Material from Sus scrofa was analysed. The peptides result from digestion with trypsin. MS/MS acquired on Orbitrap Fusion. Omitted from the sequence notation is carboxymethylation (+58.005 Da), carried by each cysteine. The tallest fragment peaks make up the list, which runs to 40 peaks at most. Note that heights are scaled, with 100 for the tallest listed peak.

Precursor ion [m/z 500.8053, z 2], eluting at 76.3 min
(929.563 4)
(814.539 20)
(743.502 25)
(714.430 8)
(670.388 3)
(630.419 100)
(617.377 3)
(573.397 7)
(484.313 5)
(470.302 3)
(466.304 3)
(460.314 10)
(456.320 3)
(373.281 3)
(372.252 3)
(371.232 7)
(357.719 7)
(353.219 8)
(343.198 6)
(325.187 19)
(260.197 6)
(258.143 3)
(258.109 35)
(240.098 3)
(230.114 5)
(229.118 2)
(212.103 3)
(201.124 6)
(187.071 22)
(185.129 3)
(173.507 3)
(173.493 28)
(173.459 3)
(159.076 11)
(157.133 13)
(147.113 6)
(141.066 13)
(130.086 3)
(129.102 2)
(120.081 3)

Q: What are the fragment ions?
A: y1 (147.113) | y2 (260.197) | y3 (373.281) | y4 (460.314) | y5 (573.397) | y6 (630.419) | y7 (743.502) | y7^2 (372.252) | y8 (814.539) | y9 (929.563) | b2 (187.071) | b3 (258.109) | y1-H2O (129.102) | y1-NH3 (130.086) | b3-H2O (240.098) | a2 (159.076) | a3 (230.114) | int AI-CO (157.133) | int AI (185.129) | int LS (201.124) | int GLS (258.143) | int IGLS (371.232)

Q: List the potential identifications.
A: {"ADAIGLSLIK": "almost certain"}